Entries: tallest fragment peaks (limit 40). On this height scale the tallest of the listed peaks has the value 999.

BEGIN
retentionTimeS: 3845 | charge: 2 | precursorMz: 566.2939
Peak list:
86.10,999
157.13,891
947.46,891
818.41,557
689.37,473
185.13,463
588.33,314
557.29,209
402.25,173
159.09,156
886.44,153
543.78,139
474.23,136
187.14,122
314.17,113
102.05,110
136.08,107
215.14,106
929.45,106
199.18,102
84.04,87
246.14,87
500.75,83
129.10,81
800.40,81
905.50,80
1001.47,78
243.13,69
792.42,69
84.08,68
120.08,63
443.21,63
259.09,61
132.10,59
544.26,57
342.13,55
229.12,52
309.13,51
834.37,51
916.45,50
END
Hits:
1) ALEETWRNL, probability 0.99
PTMs: none
Chemical formula: C50H78N14O16
Bond coverage: 7 of 8
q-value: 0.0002
Protein: Spectrin alpha chain, non-erythrocytic 1 (SPTAN1, Q13813)
Protein positions: 2174-2182
Protein's organism: Homo sapiens
Residues whose order the peaks leave open: A1-L2
Identified fragments:
| m/z | ion |
|---|---|
| 84.04 | imm(E-H2O) |
| 86.10 | imm(L/I) |
| 102.05 | imm(E) |
| 132.10 | y1 |
| 157.13 | a2 |
| 159.09 | imm(W) |
| 185.13 | b2 |
| 215.14 | internal-LE-CO |
| 229.12 | y2-NH3 |
| 243.13 | internal-LE |
| 246.14 | y2 |
| 259.09 | internal-EE |
| 314.17 | b3 |
| 402.25 | y3 |
| 443.21 | b4 |
| 474.23 | y7(2+) |
| 500.75 | b8(2+) |
| 544.26 | b5 |
| 557.29 | precursor-H2O(2+) |
| 588.33 | y4 |
| 689.37 | y5 |
| 800.40 | y6-H2O |
| 818.41 | y6 |
| 886.44 | b7 |
| 929.45 | y7-H2O |
| 947.46 | y7 |

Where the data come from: The sample was taken from Homo sapiens. Experimental condition: run type: fraction series; strain: SK-N-MC expressing HLA-A*02:01; material: cells; health: Ewing sarcoma; treatment: interferon gamma; dose: 100 IU/mL; time: 24 h; extract: HLA class I peptides (bb7.2 immunoprecipitation); fraction: 2. Take into account that no protease digestion was applied to these peptides. The mass spectrometer used was Orbitrap Fusion, with HCD as the fragmentation method.